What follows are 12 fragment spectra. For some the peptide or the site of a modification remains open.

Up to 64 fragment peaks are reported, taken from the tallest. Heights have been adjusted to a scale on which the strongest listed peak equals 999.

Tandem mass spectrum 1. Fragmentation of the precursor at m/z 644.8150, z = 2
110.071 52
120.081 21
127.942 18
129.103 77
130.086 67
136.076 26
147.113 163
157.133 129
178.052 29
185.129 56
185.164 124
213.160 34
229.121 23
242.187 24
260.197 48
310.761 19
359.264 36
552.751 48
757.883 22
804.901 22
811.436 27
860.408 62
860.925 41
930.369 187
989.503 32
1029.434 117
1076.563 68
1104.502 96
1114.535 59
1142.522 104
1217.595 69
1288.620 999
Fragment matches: 147.113 y_1 +K; 260.197 y_2 +I; 359.264 y_3 +V; 1104.502 y_9; 552.751 y_9++; 1217.595 y_10 +L; 185.129 b_2 +AL; 930.369 b_8; 1029.434 b_9 +V; 1142.522 b_10 +I; 129.103 y_1-H2O; 130.086 y_1-NH3; 242.187 y_2-H2O; 157.133 a_2; 1288.620 p; 120.081 imm F
Matches:
#1 ALDTMNFDVIK + a sodium ion in place of a proton (+21.982 Da) (site open), fairly confident, 90%
Precursor neutral mass: 1287.615 Da

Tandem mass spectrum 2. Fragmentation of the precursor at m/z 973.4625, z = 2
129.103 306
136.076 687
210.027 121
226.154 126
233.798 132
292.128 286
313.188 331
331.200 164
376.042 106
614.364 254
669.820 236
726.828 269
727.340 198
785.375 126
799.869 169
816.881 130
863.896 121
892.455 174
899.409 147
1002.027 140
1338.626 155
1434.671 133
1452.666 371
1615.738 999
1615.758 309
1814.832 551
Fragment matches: 331.200 y_3 +QAL; 226.154 b_2 +KP; 614.364 b_6; 892.455 b_8 +YD; 1338.626 b_12; 669.820 b_12++; 1452.666 b_13 +N; 726.828 b_13++; 1615.738 b_14 +Y; 1814.832 b_16 +QA; 313.188 y_3-H2O; 1434.671 b_13-H2O; 799.869 b_14-NH3++; 863.896 b_15-NH3++; 899.409 b_16-NH3++; 292.128 int. YQ; 136.076 imm Y
Matches:
#1 KPALGFYDTSEENYQAL, fairly confident, 90%
Precursor error: -0.0 ppm
Backbone bonds with an ion: 7 of 16
Protein: Cell division cycle 5-like protein (CDC5L, Q99459)
Precursor neutral mass: 1944.910 Da
Order not fixed by the main ion series: K1-P2, A3-F6, Y7-D8, T9-E12, Q15-A16

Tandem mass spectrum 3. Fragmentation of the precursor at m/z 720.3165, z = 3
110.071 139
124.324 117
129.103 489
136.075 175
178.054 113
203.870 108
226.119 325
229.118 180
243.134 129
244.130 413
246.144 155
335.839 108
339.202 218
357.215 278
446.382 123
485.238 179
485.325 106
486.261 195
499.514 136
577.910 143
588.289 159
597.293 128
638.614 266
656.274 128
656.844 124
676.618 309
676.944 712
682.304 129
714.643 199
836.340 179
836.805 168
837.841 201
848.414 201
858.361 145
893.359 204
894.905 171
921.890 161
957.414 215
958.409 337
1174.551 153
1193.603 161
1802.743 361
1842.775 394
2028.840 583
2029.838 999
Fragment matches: 246.144 y_2 +NL; 848.414 y_7; 1802.743 y_15; 958.409 y_16++ +L; 244.130 b_2 +DK; 357.215 b_3 +L; 486.261 b_4 +E; 656.274 b_11++; 1842.775 b_15; 921.890 b_15++; 957.414 b_16++ +A; 229.118 y_2-NH3; 893.359 y_15-NH3++; 226.119 b_2-H2O; 339.202 b_3-H2O; 714.643 p-NH3+++; 243.134 int. LE; 110.071 imm H; 136.075 imm Y
Matches:
#1 DKLESEMEDAYHEHQANL, fairly confident, 90%
Precursor error: +0.2 ppm
Backbone bonds with an ion: 6 of 17
Protein: Splicing factor, proline- and glutamine-rich (SFPQ, P23246)
Precursor neutral mass: 2157.928 Da
Order not fixed by the main ion series: D1-K2, S5-Y11, H12-Q15, N17-L18

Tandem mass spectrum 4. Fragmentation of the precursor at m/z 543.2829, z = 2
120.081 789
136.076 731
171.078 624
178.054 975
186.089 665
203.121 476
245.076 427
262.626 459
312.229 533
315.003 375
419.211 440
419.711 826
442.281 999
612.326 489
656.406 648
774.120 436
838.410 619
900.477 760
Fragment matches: 442.281 y_4; 656.406 y_6 +LT; 900.477 y_8 +DE; 186.089 b_2 +AN
Matches:
#1 ANDELTPLGR, leaning, 70%
Precursor neutral mass: 1084.551 Da

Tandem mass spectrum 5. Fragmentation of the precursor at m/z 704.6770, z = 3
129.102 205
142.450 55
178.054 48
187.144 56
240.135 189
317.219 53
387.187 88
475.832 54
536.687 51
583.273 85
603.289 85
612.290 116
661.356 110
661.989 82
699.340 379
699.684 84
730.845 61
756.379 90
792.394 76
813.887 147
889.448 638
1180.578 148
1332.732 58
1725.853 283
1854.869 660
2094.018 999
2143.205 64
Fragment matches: 661.356 y_7; 792.394 y_8 +M; 889.448 y_9 +P; 756.379 y_15++; 813.887 y_16++ +D; 1725.853 y_17 +V; 1854.869 y_18 +E; 387.187 b_3 +EKE; 612.290 b_11++; 129.102 y_1-H2O; 240.135 b_2-H2O; 583.273 b_5-H2O; 603.289 b_11-H2O++
Matches:
#1 EKEVDGLLTSEPMGSPVSSK and a sodium ion in place of a proton (+21.982 Da), position not fixed by the fragments, tentative, 40%
Precursor neutral mass: 2111.009 Da

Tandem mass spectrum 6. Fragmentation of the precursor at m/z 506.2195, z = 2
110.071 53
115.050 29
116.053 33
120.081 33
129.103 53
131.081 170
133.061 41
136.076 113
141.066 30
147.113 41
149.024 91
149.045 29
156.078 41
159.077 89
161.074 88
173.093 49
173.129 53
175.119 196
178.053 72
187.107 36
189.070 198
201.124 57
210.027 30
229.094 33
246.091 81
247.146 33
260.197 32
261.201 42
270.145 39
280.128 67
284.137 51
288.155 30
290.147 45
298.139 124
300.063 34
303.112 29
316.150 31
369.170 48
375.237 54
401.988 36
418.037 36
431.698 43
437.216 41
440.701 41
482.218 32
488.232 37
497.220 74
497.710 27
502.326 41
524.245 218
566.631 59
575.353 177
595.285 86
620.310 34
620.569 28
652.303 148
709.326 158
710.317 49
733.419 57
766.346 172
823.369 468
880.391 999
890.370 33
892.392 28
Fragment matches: 175.119 y_1 +R; 290.147 y_2 +D; 437.216 y_3 +F; 524.245 y_4 +S; 595.285 y_5 +A; 652.303 y_6 +G; 709.326 y_7 +G; 766.346 y_8 +G; 823.369 y_9 +G; 880.391 y_10 +G; 440.701 y_10++; 189.070 b_2 +MG; 246.091 b_3 +G; 303.112 b_4 +G; 431.698 y_10-H2O++; 161.074 a_2; 497.220 p-H2O++; 497.710 p-NH3++; 115.050 int. GG; 131.081 int. AS-CO; 141.066 int. AS-H2O; 159.077 int. AS; 229.094 int. GGGG; 120.081 imm F
Matches:
#1 MGGGGGASFDR, confident, 99%
Precursor error: +0.5 ppm
Backbone bonds with an ion: 10 of 10
Protein: Heterogeneous nuclear ribonucleoprotein M (HNRNPM, P52272)
Precursor neutral mass: 1010.424 Da
Order not fixed by the main ion series: none

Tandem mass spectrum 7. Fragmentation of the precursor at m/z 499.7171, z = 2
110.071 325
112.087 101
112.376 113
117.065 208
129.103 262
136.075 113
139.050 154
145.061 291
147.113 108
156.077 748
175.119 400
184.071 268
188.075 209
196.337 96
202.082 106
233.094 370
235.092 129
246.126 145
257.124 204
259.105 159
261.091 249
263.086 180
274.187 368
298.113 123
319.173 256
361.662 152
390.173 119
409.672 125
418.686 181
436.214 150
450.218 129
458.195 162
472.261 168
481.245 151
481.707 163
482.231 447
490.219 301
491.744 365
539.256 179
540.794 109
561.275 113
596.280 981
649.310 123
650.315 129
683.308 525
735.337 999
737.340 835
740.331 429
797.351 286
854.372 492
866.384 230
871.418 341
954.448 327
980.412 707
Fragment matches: 175.119 y_1 +R; 319.173 y_3 +GS; 482.231 y_4 +Y; 539.256 y_5 +G; 596.280 y_6 +G; 683.308 y_7 +S; 740.331 y_8 +G; 797.351 y_9 +G; 854.372 y_10 +G; 145.061 b_2 +GS; 202.082 b_3 +G; 259.105 b_4 +G; 361.662 y_8-H2O++; 390.173 y_9-H2O++; 418.686 y_10-H2O++; 184.071 b_3-H2O; 298.113 b_5-H2O; 117.065 a_2; 112.087 imm R-NH3; 136.075 imm Y
Matches:
#1 GSGGGSGGYGSR, confident, 99%
Precursor error: -1.7 ppm
Backbone bonds with an ion: 9 of 11
Protein: Heterogeneous nuclear ribonucleoprotein A3 (HNRNPA3, P51991)
Precursor neutral mass: 997.420 Da
Order not fixed by the main ion series: G1-S2, G10-S11

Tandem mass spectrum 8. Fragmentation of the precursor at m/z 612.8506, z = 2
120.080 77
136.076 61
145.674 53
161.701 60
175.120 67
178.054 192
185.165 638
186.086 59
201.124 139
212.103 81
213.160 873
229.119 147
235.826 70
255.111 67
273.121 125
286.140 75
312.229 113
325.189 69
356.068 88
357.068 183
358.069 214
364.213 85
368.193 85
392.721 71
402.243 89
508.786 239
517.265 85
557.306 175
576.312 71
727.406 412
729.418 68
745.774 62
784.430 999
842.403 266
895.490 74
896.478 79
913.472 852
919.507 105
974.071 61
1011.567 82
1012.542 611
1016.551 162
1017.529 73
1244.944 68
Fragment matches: 175.120 y_1 +R; 402.243 y_3 +NL; 517.265 y_4 +N[Deamidated]; 727.406 y_6 +PL; 364.213 y_6++; 784.430 y_7 +G; 392.721 y_7++; 913.472 y_8 +E; 1012.542 y_9 +V; 213.160 b_2 +VL; 312.229 b_3 +V; 919.507 b_9-H2O; 185.165 a_2; 201.124 int. VE-CO; 229.119 int. VE; 286.140 int. VEG
Matches:
#1 VLVEGPLN[Deamidated]NLR, fairly confident, 95%
Precursor error: -0.6 ppm
Backbone bonds with an ion: 7 of 10
Protein: Regulator of nonsense transcripts 1 (UPF1, Q92900)
Precursor neutral mass: 1223.687 Da
Order not fixed by the main ion series: V1-L2, P6-L7, N9-L10

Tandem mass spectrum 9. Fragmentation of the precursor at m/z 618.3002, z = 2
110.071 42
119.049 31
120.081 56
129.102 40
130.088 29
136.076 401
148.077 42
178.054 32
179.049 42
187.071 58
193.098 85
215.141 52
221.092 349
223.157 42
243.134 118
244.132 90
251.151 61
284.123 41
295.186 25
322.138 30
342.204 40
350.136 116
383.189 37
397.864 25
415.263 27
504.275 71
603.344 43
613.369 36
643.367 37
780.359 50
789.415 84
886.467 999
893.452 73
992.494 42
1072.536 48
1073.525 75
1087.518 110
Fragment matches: 244.132 y_2 +N[Ammonia-loss]K; 504.275 y_4 +FI; 603.344 y_5 +V; 789.415 y_7 +GE; 886.467 y_8 +P; 1072.536 y_10 +GE; 221.092 b_2 +YG; 350.136 b_3 +E; 129.102 y_1-H2O; 130.088 y_1-NH3; 193.098 a_2; 322.138 a_3; 187.071 int. GE; 284.123 int. GEP; 120.081 imm F; 136.076 imm Y
Matches:
#1 YGEPGEVFIN[Ammonia-loss]K, leaning, 75%
Precursor neutral mass: 1234.586 Da

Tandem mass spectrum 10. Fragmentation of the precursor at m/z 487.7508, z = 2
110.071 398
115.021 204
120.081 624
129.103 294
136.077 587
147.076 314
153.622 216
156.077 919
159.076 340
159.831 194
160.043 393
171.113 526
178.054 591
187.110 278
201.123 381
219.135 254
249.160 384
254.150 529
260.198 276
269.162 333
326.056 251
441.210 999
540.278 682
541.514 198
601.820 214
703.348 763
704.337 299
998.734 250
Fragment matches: 156.077 y_1 +H; 269.162 y_2 +L; 441.210 y_4 +GD; 540.278 y_5 +V; 703.348 y_6 +Y; 159.076 b_2 +AS; 254.150 b_3-H2O; 201.123 int. SL; 110.071 imm H; 136.077 imm Y
Matches:
#1 ASLYVGDLH, confident, 99%
Precursor error: +0.2 ppm
Backbone bonds with an ion: 6 of 8
Precursor neutral mass: 973.487 Da
Order not fixed by the main ion series: A1-S2, G6-D7

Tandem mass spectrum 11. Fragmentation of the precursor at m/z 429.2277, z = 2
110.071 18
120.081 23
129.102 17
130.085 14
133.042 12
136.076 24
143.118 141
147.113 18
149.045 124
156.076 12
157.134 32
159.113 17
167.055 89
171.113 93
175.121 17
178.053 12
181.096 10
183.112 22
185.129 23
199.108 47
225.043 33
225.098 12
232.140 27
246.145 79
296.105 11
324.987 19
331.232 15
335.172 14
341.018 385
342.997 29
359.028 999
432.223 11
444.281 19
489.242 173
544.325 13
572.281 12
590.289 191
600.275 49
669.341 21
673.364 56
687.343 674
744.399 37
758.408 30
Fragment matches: 175.121 y_1 +R; 232.140 y_2 +G; 432.223 y_4 +AE; 489.242 y_5 +G; 590.289 y_6 +T; 687.343 y_7 +P; 171.113 b_2 +GL; 572.281 y_6-H2O; 335.172 y_7-H2O++; 143.118 a_2
Matches:
#1 GLPTGAEGR, confident, 99%
Precursor error: +0.7 ppm
Backbone bonds with an ion: 6 of 8
Protein: Interleukin enhancer-binding factor 3 (ILF3, Q12906)
Precursor neutral mass: 856.441 Da
Order not fixed by the main ion series: G1-L2, A6-E7

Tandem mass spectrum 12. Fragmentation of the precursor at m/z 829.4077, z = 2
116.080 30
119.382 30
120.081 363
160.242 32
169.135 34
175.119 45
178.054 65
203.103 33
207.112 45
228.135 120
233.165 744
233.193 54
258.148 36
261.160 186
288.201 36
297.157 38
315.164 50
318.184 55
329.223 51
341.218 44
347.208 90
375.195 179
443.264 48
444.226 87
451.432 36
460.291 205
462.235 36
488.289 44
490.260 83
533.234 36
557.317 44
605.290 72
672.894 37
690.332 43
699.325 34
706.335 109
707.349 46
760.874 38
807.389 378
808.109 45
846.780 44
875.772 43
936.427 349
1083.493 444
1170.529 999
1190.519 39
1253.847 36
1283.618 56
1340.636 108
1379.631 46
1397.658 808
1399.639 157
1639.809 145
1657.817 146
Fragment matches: 175.119 y_1 +R; 288.201 y_2 +L; 490.260 y_4 +DS; 605.290 y_5 +D; 706.335 y_6 +T; 807.389 y_7 +T; 936.427 y_8 +E; 1083.493 y_9 +F; 1170.529 y_10 +S; 1283.618 y_11 +L; 1340.636 y_12 +G; 1397.658 y_13 +G; 699.325 y_13++; 261.160 b_2 +FI; 318.184 b_3 +G; 488.289 b_5 +GL; 1379.631 y_13-H2O; 690.332 y_13-H2O++; 557.317 b_6-H2O; 233.165 a_2; 460.291 a_5; 1657.817 p; 203.103 int. TT; 228.135 int. IGG; 315.164 int. GGLS; 341.218 int. IGGL; 120.081 imm F
Matches:
#1 FIGGLSFETTDDSLR, confident, 99%
Precursor error: +0.8 ppm
Backbone bonds with an ion: 12 of 14
Protein: Heterogeneous nuclear ribonucleoprotein A3 (HNRNPA3, P51991)
Precursor neutral mass: 1656.801 Da
Order not fixed by the main ion series: F1-I2, D12-S13

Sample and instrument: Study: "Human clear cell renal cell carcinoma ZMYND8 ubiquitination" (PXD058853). Source species: Homo sapiens. The study asks how the ubiquitin ligase adaptor SPOP modifies ZMYND8 in clear cell renal cell carcinoma and drives mTOR inhibitor resistance. For this dataset, tagged ZMYND8 was co-expressed with ubiquitin and SPOP in 293T cells and immunopurified (anti-HA or anti-Flag) to map ubiquitination sites. The digesting enzyme was trypsin. Instrument | LTQ Orbitrap Elite. These are deconvoluted peaks, so an ion of higher charge, the precursor included, can appear at its 1+ m/z.